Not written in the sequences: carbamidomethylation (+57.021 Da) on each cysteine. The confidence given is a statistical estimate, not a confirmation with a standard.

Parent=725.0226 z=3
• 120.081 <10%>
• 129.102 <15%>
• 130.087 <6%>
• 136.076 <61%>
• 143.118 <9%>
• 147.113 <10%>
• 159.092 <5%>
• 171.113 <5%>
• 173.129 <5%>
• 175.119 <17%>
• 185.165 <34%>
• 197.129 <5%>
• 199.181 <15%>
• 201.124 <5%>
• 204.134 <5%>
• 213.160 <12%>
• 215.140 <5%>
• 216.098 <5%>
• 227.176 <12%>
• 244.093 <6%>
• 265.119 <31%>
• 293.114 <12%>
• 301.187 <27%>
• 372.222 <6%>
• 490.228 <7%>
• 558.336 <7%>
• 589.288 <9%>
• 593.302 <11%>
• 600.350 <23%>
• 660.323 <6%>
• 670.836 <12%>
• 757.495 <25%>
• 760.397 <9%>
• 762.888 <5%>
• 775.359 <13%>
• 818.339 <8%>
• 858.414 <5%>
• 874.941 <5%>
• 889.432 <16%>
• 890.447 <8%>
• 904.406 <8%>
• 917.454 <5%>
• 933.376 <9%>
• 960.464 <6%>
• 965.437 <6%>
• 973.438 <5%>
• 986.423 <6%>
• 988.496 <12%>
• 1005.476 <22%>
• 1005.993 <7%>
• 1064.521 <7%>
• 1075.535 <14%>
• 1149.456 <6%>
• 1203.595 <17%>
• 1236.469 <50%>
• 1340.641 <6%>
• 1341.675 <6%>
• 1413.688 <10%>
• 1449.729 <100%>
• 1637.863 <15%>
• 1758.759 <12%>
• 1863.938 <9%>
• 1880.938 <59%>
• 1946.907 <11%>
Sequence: YENELALHQSVESDVNGLR
How sure: very strong, 99%
Alternative assignments: none found
Formula: C92H145N27O34 | Error: +0.6 ppm | Explained intensity: 36% | Bond coverage: 11 of 18 | Measured neutral mass: 2172.046 Da | Order not shown by the fragments: Y1-E2, N3-E4, A6-L7, S13-D14, V15-L18
Annotation: 136.08 [immonium Y], 1880.94 [y17], 265.12 [a2], 1203.60 [y11], 175.12 [y1], 889.43 [y8], 1637.86 [y15], 1075.54 [y10], 988.50 [y9], 293.11 [b2], 670.84 [y12++], 593.30 [y11-H2O++], 1413.69 [b12], 1863.94 [y17-NH3], 760.40 [y7], 558.34 [y5], 1340.64 [y12], 874.94 [y16-H2O++], 762.89 [y14++]

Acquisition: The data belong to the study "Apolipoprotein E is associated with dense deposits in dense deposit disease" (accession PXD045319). Material from Homo sapiens was analysed. The sample: material: laser-microdissected glomeruli (FFPE kidney biopsy). The proteins had been digested by trypsin.